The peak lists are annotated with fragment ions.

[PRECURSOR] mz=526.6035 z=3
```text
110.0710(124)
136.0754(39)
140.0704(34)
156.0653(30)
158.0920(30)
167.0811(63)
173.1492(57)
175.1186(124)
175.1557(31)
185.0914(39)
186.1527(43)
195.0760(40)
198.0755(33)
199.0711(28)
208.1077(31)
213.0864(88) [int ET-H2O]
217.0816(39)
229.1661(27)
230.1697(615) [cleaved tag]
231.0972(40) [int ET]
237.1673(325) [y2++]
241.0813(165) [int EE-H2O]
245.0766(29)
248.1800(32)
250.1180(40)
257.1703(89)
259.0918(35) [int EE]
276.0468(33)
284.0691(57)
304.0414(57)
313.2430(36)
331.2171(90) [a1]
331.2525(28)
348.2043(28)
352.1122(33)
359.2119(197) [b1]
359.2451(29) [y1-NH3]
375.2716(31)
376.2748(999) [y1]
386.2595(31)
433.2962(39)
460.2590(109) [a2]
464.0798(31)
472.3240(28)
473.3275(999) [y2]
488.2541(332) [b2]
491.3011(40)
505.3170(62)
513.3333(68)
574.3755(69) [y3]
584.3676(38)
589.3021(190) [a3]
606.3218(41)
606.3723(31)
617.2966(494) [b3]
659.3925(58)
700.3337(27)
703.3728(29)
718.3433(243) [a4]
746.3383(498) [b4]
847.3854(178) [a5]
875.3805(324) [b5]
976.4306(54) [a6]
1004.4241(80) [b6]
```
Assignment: (tmt)-EEEEEETPK(tmt)
Reliability: confident
Next best: none found
Modified residues: a TMT 6/10/11-plex tag on the N-terminus and a TMT 6/10/11-plex tag on K9; Monoisotopic mass: 1576.7874 Da; Mass error: +0.8 ppm; Matched intensity: 77%; Bond coverage: 8 of 8; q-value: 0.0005; From protein: DNA ligase 1 (LIG1, P18858); Measured neutral mass: 1576.789 Da; Order taken from the database: none

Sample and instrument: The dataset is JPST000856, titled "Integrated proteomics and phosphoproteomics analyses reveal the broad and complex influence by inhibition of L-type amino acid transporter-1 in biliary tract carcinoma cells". Organism of origin: Homo sapiens. Experimental condition: strain: KKU-055; material: biliary tract cancer cells; extract: whole proteome. Cleavage enzyme: trypsin. Acquisition was done on Q Exactive.